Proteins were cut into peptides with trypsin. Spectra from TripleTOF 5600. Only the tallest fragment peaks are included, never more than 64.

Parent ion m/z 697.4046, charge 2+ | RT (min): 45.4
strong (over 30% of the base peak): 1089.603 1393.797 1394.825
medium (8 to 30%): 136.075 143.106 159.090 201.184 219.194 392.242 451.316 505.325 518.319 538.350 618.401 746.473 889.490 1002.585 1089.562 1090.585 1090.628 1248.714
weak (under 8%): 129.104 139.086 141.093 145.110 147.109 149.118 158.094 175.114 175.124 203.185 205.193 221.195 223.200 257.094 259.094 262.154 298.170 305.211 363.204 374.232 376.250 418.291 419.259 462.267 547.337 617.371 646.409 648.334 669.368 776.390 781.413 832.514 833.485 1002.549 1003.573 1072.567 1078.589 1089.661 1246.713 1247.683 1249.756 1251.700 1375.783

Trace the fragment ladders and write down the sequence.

Neutral precursor mass: 1392.795 Da, from m/z 697.4046 at charge 2+.

The y-ion series, read from the C-terminus, with a start of 19.018 (water plus a proton):
y2 262.154: +243.136 = possibly R + S
y3 363.204: +101.050 = T
y4 462.267: +99.063 = V
y5 648.334: +186.067 = W
y6 776.390: +128.056 = Q
y7 889.490: +113.100 = L/I
y8 1002.585: +113.095 = L/I
From the last y ion up to MH+: 391.22 = S with the terminal +304.21

b series, N-terminal residue first, counted from a proton (1.007):
b1 392.242: +391.235 = S with the terminal +304.21
b2 505.325: +113.083 = L/I
b3 618.401: +113.076 = L/I
b4 746.473: +128.072 = Q

Combined: [iTRAQ8plex]-SLLQWVT(243.136 Da). These steps give only the mass of each gap. L = Leu or Ile.

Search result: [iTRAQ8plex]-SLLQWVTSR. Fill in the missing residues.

243.136: SR, 243.133 by calculation
Peptide mass: 1392.803 Da (calculated).

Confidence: 0.99
Peak labels:
y1-NH3: 158.094
imm. W: 159.090
y2: 262.154
cleaved tag: 305.211
y3: 363.204
b1: 392.242
y4: 462.267
b2: 505.325
b3: 618.401
y5: 648.334
b4: 746.473
y6: 776.390
y7: 889.490
y8: 1002.585